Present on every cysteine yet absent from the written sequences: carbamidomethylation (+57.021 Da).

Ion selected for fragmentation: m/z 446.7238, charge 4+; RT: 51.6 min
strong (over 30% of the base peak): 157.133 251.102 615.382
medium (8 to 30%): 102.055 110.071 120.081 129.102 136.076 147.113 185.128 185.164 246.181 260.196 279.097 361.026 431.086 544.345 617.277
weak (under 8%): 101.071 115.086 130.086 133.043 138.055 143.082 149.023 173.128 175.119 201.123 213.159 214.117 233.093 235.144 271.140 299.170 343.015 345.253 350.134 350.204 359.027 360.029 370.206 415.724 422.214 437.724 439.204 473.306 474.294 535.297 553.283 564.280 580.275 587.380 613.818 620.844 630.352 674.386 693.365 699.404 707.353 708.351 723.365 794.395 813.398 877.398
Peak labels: [(157.133, "a2"), (136.076, "imm. Y"), (185.128, "b2"), (110.071, "imm. H"), (617.277, "y5"), (877.398, "y7"), (175.119, "y1"), (553.283, "y5-CH4SO"), (813.398, "y7-CH4SO"), (133.043, "imm. C(cam)"), (439.204, "y7++"), (535.297, "b6")]
Proposed sequence: LAAAAHIVCPYSHAM[Oxidation]R, probability 90%
Modified residues: oxidation on M15 | Formula: C77H122N24O21S2 | Precursor mass error: +0.2 ppm | Bonds covered: 5 of 15 | Stretches of unproven order: L1-A2, A3-H6, I7-C9, P10-Y11, S12-M15
Likely interfering peptide: DYAAQVVK (2+, m/z 447.24): y1 147.113, y2 246.181, b2 279.097, b3 350.134, y4 473.306, y5 544.345, y6 615.382

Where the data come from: Protein digestion was performed with trypsin. Instrument: Orbitrap Exploris 480; fragmentation: HCD.